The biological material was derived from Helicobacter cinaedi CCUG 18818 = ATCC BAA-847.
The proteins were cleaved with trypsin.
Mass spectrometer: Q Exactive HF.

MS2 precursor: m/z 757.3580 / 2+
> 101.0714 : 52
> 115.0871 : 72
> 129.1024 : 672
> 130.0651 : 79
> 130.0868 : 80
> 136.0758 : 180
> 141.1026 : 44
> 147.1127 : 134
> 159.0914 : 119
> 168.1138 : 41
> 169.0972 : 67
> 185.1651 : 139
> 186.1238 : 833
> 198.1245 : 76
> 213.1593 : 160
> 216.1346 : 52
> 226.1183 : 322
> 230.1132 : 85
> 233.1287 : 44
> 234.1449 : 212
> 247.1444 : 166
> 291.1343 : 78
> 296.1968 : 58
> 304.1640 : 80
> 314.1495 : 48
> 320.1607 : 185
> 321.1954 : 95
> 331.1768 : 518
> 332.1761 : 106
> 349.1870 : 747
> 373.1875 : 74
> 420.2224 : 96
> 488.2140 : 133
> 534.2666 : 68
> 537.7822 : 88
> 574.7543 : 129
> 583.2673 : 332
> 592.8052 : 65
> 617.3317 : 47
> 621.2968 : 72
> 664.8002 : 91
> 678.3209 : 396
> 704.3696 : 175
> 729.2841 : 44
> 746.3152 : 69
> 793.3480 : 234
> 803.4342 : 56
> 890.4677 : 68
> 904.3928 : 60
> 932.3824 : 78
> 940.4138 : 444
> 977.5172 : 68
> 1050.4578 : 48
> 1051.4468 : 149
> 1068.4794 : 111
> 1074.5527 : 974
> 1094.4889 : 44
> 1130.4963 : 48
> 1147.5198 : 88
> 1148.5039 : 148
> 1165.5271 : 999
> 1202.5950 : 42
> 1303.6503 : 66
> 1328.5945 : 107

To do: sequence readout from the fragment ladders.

With a charge of 2+, the precursor at m/z 757.3580 amounts to 1512.701 Da as a neutral molecule.

Reading from the C-terminal end, the y series starts at water plus a proton (19.018):
y1 147.1127: +128.0949 = K
y2 234.1449: +87.0322 = S
y3 420.2224: +186.0775 = W
y4 534.2666: +114.0442 = N
y5 621.2968: +87.0302 = S
y6 678.3209: +57.0241 = G
y7 793.3480: +115.0271 = D
y8 940.4138: +147.0658 = F
y9 1068.4794: +128.0656 = Q
y10 1165.5271: +97.0477 = P
y11 1328.5945: +163.0674 = Y
Subtracting the last y ion from MH+: 185.11 = maybe G + K; order not shown

From the N-terminus, the b series, with one proton (1.007) as its origin:
b2 186.1238: +185.1165 = maybe G + K; order not shown
b3 349.1870: +163.0632 = Y
b 1094.4889: +745.3019 = a stretch of undetermined residues
From the last b ion to the whole peptide (MH+ - H2O): 401.21 = a stretch of undetermined residues

The steps fix [gap 185.1165]YPQFDGSNWSK, where a mass stands for residues that they leave open.

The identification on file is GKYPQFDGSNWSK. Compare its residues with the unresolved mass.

- GK: calculated 185.116, observed 185.1165
The whole peptide comes to 1512.700 Da, against 1512.701 measured.

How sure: 99%
Annotated peaks: 147.1127 is y1 +K; 234.1449 is y2 +S; 420.2224 is y3 +W; 534.2666 is y4 +N; 621.2968 is y5 +S; 678.3209 is y6 +G; 793.3480 is y7 +D; 940.4138 is y8 +F; 1068.4794 is y9 +Q; 1165.5271 is y10 +P; 583.2673 is y10^2; 1328.5945 is y11 +Y; 664.8002 is y11^2; 186.1238 is b2 +GK; 349.1870 is b3 +Y; 1094.4889 is b10; 129.1024 is y1-18; 130.0868 is y1-17; 216.1346 is y2-18; 1050.4578 is y9-18; 1051.4468 is y9-17; 1147.5198 is y10-18; 1148.5039 is y10-17; 574.7543 is y10-17^2; 168.1138 is b2-18; 169.0972 is b2-17; 331.1768 is b3-18; 321.1954 is a3; 198.1245 is int(PQ-28); 226.1183 is int(PQ); 373.1875 is int(PQF); 488.2140 is int(PQFD); 101.0714 is immonium Q; 136.0758 is immonium Y; 159.0914 is immonium W